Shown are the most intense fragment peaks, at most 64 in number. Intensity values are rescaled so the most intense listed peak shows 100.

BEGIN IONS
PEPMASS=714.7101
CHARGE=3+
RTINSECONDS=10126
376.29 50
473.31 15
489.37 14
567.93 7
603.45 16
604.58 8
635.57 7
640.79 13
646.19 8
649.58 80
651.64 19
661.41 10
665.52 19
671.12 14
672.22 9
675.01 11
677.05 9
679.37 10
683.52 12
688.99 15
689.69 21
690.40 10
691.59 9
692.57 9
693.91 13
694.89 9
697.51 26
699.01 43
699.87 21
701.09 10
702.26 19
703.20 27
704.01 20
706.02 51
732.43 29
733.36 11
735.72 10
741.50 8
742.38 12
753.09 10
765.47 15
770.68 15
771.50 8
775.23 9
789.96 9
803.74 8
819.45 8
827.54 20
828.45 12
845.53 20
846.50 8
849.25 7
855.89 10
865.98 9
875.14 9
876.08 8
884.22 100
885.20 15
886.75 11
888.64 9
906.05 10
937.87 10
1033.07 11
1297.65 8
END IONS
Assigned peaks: 376.29 (y1); 489.37 (y2); 567.93 (b9++); 603.45 (y3); 604.58 (y3 isotope); 649.58 (b10++); 706.02 (b11++); 732.43 (y4); 733.36 (y4 isotope); 770.68 (b12++); 827.54 (b13++ or y5-H2O); 845.53 (y5); 846.50 (y5 isotope); 849.25 (b6); 875.14 (b14-H2O++); 884.22 (b14++); 1297.65 (b10)
Interpretation: [+229.1629]-VGNDSFGNNYIENLK[+229.1629]
Probability correct: 0.99
Modifications: a TMT 6/10/11-plex tag on the N-terminus and a TMT 6/10/11-plex tag on K15
Formula: C89[13C]8H150N22[15N]2O30
Calculated monoisotopic mass: 2141.1159 Da
Precursor mass error: -3.5 ppm

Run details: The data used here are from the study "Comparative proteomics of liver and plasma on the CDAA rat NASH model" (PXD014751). The biological material was derived from Rattus norvegicus. Recorded for this sample: strain: Han Wistar (RjHan:WI); time: 12 weeks on diet; diet: CDAA and CSAA animals mixed in one TMT plex. enzyme=trypsin. Acquisition: CID on Orbitrap Fusion Lumos. MS2 resolution: low (0.5 m/z tolerance).